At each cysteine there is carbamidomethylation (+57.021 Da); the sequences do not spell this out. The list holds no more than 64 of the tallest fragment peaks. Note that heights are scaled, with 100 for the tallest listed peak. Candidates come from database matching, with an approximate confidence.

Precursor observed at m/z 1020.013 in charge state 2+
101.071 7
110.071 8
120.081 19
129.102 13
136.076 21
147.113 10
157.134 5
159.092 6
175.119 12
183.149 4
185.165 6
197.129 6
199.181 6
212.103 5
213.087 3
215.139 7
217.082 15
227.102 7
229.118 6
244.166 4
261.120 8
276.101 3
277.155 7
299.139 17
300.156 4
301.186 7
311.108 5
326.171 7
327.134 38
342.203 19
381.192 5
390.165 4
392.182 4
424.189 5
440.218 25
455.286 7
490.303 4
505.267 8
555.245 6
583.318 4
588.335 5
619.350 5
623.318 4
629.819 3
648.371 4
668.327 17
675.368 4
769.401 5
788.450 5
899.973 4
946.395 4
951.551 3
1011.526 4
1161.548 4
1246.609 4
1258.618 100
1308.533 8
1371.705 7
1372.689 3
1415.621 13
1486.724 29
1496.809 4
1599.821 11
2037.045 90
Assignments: 147.113 = y1 | 588.335 = y5 | 675.368 = y6 | 788.450 = y7 | 1258.618 = y11 | 1371.705 = y12 | 1486.724 = y13 | 1599.821 = y14 | 327.134 = b2 | 440.218 = b3 | 668.327 = b5 | 129.102 = y1-H2O | 299.139 = a2 | 213.087 = internal PD | 229.118 = internal ID | 277.155 = internal YL | 326.171 = internal DIP | 342.203 = internal LID | 455.286 = internal LIDI | 505.267 = internal YLID | 101.071 = immonium Q | 136.076 = immonium Y
Top candidate: YYLIDIPDEELSAEQLK
Conf.: 99%
PTMs: none; Monoisotopic mass: 2038.0147 Da; Matched intensity: 53%; Precursor neutral mass: 2038.011 Da; Order taken from the database: P7-E10, A13-L16

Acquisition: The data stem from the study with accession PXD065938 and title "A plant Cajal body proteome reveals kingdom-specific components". The material is from Nicotiana benthamiana. Sample conditions: material: leaf nuclear fractions and isolated Cajal bodies; extract: fluorescence-activated sorted nuclei and particles, crosslink reversed; method: label-free, Orbitrap Exploris 480, top20 HCD; pooled peak list. Protease for the digest: trypsin. Note that fragments of known charge are reported as if singly charged.